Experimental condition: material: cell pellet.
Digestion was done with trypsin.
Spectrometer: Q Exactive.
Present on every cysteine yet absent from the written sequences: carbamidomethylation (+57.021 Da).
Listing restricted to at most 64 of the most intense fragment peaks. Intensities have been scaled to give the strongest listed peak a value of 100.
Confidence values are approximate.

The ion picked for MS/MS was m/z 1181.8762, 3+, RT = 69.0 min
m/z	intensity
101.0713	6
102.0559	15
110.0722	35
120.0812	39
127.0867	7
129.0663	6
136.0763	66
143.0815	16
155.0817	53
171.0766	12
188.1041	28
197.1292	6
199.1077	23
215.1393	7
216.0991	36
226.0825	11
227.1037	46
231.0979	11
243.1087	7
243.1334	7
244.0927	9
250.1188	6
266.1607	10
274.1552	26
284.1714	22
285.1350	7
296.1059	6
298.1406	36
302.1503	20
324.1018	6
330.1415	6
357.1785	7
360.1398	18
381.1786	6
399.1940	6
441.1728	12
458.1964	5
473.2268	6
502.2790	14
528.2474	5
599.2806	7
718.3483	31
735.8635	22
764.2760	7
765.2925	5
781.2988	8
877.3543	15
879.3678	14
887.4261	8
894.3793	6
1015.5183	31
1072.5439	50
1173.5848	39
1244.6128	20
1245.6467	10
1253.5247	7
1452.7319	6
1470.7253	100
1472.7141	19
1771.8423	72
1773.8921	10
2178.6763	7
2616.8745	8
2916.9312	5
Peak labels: immonium Q (101.0713) | immonium E (102.0559) | immonium H (110.0722) | immonium F (120.0812) | internal PG-CO (127.0867) | immonium Y (136.0763) | internal PG (155.0817) | a2 (188.1041) | internal IT-H2O (197.1292) | internal PE-CO (199.1077) | internal IT (215.1393) | b2 (216.0991) | internal EN-H2O (226.0825) | internal PE (227.1037) | internal TE (231.0979) | internal GGQ (243.1087) | y4-NH3 2+ (243.1334) | internal EN (244.0927) | y2-H2O (266.1607) | y2 (284.1714) | internal FH (285.1350) | internal CY-CO (296.1059) | internal PEA (298.1406) | internal PGF (302.1503) | internal CY (324.1018) | b4 (330.1415) | internal IEN (357.1785) | internal TEE (360.1398) | b5-NH3 (441.1728) | b5 (458.1964) | internal ITEE (473.2268) | y4 (502.2790) | internal PGFPE (528.2474) | internal PGFPEA (599.2806) | y6 (718.3483) | y14 2+ (735.8635) | b7-NH3 (764.2760) | b7 (781.2988) | b8-NH3 (877.3543) | b8 (894.3793) | y9 (1015.5183) | y10 (1072.5439) | y11 (1173.5848) | y12 (1244.6128) | b11 (1253.5247) | y14-H2O (1452.7319) | y14 (1470.7253) | y17 (1771.8423)
Call: NTGGQCYITEEIENYPGFPEATGPSLSEAFHK
Chance of being right: 90%
PTMs: only the fixed ones
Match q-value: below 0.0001
Protein match: Thioredoxin reductase (HMPREF9195_02121, A0AA87TE86)
Observed mass: 3542.607 Da